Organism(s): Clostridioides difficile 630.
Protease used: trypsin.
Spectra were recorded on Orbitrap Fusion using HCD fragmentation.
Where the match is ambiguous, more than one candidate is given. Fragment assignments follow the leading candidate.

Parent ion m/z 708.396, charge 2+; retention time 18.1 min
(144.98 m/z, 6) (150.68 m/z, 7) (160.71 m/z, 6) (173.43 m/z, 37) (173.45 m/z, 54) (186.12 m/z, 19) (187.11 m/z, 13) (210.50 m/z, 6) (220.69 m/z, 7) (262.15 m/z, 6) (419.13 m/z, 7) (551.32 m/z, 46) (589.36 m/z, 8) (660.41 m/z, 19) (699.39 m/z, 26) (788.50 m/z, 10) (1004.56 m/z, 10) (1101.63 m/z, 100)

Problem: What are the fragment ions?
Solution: 262.15 [y2]; 589.36 [y5]; 660.41 [y6]; 788.50 [y7]; 1004.56 [y9]; 1101.63 [y10]; 551.32 [y10²⁺]; 699.39 [precursor-H2O²⁺]; 186.12 [int. GK]

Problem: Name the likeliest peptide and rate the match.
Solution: {"EGKPSEKAILTSR": "99%"}